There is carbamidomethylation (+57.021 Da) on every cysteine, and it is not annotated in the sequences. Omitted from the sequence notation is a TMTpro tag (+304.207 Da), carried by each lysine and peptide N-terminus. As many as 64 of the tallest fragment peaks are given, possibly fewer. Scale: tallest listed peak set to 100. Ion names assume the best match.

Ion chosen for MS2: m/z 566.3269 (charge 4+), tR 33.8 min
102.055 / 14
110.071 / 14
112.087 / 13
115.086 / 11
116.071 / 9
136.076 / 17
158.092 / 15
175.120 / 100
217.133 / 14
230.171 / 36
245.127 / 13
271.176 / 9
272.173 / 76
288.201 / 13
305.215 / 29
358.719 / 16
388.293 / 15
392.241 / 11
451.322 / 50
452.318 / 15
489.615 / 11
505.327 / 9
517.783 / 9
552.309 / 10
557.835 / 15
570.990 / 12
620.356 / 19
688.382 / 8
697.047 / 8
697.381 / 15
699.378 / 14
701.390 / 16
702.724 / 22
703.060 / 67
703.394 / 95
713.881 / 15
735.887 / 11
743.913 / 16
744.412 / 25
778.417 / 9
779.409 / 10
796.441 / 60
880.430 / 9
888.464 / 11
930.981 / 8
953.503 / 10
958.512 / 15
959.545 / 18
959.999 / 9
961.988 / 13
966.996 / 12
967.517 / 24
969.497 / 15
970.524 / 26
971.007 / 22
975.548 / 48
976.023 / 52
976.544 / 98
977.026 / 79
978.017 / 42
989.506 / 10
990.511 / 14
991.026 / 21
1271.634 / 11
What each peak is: 175.120 -> y1+ +R, 288.201 -> y2+ +L, 552.309 -> y4+ +YT, 699.378 -> y5+ +F, 796.441 -> y6+ +P, 743.913 -> y9++ +EEK, 392.241 -> b1+ +S, 505.327 -> b2+ +L, 620.356 -> b3+ +D, 517.783 -> b6++ +REE, 489.615 -> b7+++ +K, 570.990 -> b9+++ +PF, 158.092 -> y1-NH3+, 271.176 -> y2-NH3+, 778.417 -> y6-H2O+, 779.409 -> y6-NH3+, 888.464 -> b5-NH3+, 102.055 -> imm E, 112.087 -> imm R-NH3, 136.076 -> imm Y, 744.412 -> y9++ 13C
Best match: SLDREEKPFYTLR [0.99]
Chemical formula: C90[13C]14H166N22[15N]4O29 | Error: +5.3 ppm | Intensity explained: 27% | Bonds covered: 10 of 12 | Protein's organism: Mus musculus | Residues whose order the peaks leave open: Y10-T11

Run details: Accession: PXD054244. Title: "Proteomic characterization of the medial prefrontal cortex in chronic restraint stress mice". The sample is from Mus musculus. The sample: material: medial prefrontal cortex. The digesting enzyme was trypsin. Recorded on Orbitrap Fusion Lumos.